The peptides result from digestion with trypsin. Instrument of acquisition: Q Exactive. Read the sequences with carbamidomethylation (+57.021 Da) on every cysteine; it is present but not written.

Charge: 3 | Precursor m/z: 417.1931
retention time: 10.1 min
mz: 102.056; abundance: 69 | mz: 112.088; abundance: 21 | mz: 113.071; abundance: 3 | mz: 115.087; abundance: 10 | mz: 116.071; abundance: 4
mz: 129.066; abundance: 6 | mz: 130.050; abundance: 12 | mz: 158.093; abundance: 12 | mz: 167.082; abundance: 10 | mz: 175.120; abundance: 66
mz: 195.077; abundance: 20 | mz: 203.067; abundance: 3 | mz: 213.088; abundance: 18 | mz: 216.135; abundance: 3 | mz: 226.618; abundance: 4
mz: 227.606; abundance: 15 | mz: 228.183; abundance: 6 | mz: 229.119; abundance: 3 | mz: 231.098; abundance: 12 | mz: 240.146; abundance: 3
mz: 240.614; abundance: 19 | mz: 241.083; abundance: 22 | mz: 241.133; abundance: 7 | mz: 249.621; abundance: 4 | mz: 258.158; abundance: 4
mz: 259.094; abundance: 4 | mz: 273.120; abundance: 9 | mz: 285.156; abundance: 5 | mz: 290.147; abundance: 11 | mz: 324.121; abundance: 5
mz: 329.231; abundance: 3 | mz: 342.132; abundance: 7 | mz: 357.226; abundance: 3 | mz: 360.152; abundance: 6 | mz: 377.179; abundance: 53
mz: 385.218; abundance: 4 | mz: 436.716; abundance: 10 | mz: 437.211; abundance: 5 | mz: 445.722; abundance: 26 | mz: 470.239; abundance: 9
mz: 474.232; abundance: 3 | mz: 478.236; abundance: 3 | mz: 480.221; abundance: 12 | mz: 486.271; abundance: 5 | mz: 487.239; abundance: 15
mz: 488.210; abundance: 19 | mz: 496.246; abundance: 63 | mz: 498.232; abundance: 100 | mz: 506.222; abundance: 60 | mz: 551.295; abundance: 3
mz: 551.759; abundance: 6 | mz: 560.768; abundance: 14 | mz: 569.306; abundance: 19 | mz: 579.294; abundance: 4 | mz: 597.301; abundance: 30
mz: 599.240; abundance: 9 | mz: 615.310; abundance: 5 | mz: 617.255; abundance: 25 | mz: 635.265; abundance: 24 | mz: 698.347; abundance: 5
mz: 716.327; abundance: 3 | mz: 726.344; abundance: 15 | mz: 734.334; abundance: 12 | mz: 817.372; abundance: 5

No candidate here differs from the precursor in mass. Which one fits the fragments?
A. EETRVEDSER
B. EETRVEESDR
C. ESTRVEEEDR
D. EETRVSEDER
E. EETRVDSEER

B fits best. The b and y ion matches total 9 for A, 11 for B, 4 for C, 8 for D and 9 for E.

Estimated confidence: firm
Peak annotations: [(102.06, "a1"), (112.09, "immonium R-NH3"), (158.09, "y1-NH3"), (175.12, "y1"), (203.07, "SD internal"), (229.12, "VE internal"), (231.10, "a2"), (240.15, "TR-H2O internal"), (241.08, "b2-H2O"), (249.62, "b4-H2O++"), (258.16, "TR internal"), (259.09, "b2"), (273.12, "y2-NH3"), (290.15, "y2"), (342.13, "b3-H2O"), (357.23, "TRV internal"), (360.15, "y3-NH3"), (377.18, "y3"), (385.22, "RVE internal"), (436.72, "y7-H2O++"), (437.21, "y7-NH3++"), (445.72, "y7++"), (486.27, "ETRV internal"), (487.24, "y8-H2O++"), (488.21, "y4-H2O"), (496.25, "y8++"), (498.23, "b4-H2O"), (506.22, "y4"), (551.76, "y9-H2O++"), (560.77, "y9++"), (597.30, "b5-H2O"), (615.31, "b5"), (617.26, "y5-H2O"), (635.27, "y5"), (716.33, "y6-H2O"), (726.34, "b6-H2O"), (734.33, "y6")]